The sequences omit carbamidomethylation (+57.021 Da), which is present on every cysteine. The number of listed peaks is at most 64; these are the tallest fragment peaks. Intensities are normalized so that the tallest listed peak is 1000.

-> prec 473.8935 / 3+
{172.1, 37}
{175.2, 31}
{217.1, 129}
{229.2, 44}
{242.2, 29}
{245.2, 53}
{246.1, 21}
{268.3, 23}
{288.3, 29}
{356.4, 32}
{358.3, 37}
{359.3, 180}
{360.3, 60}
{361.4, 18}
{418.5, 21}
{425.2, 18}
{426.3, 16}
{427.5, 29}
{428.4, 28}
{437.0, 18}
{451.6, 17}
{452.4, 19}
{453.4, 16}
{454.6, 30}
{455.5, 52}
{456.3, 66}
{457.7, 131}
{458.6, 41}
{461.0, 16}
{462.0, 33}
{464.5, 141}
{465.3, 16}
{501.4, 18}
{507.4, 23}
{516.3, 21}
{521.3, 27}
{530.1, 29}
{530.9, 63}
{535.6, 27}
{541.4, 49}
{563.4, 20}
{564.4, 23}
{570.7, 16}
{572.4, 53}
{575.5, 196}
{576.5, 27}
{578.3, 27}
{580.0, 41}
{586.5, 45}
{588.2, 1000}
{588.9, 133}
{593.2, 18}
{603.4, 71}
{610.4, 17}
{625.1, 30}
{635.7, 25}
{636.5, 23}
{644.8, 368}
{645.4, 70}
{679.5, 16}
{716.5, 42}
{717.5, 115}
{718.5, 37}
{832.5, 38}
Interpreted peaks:
mz,ion
217.1,a2+
245.2,b2+
530.9,y8++
586.5,y4+
588.2,y9++
644.8,y10++
Candidate sequences:
1. MIDVNNFHYMK[+8.0142] - 30%
2. something else - 70%

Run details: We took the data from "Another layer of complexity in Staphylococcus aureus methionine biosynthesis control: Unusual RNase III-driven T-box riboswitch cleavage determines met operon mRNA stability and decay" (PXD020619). Derived from Staphylococcus aureus subsp. aureus str. Newman. Cleavage enzyme: trypsin. Fragmented using CID. Low-resolution MS/MS; allow 0.5 m/z on fragment masses.